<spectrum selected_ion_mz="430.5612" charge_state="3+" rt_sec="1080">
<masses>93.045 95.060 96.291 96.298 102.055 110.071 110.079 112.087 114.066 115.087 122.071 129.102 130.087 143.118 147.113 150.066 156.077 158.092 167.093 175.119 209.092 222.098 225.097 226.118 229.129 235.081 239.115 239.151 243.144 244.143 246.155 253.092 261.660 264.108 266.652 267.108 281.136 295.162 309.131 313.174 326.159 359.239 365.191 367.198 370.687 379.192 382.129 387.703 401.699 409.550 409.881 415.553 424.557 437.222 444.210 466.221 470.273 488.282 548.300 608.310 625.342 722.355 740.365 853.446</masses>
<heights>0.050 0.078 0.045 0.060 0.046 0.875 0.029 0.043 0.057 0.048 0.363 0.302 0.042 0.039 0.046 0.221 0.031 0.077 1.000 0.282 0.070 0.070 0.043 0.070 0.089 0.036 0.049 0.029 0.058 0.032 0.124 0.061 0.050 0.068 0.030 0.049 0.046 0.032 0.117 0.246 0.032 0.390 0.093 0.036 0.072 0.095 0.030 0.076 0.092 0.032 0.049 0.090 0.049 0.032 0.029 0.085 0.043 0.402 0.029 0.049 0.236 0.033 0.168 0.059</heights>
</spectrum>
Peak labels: [(175.119, "y1"), (246.155, "y2"), (359.239, "y3"), (488.282, "y4"), (625.342, "y5"), (313.174, "y5^2+"), (740.365, "y6"), (370.687, "y6^2+"), (853.446, "y7"), (548.300, "y9^2+"), (309.131, "b2"), (437.222, "b3"), (401.699, "b6^2+"), (466.221, "b7^2+"), (158.092, "y1-NH3"), (229.129, "y2-NH3"), (470.273, "y4-H2O"), (608.310, "y5-NH3"), (722.355, "y6-H2O"), (266.652, "b4-H2O^2+"), (167.093, "a1"), (281.136, "a2"), (424.557, "precursor-H2O^3+"), (225.097, "internal DH-CO"), (239.115, "internal HE-CO"), (243.144, "internal NK"), (253.092, "internal DH"), (267.108, "internal HE"), (102.055, "immonium E"), (110.071, "immonium H"), (112.087, "immonium R-NH3")]
First choice: [Carbamidomethyl]-HNKLDHEIAR [60%]; alternatively H[Carbamidomethyl]NKLDHEIAR [25%]
The peaks do not settle the modification site.
Measured neutral mass: 1288.662 Da

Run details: The sample was sourced from Escherichia coli. The peptides come from proteins digested with trypsin. For these measurements the instrument was Q Exactive and fragmentation was done by HCD.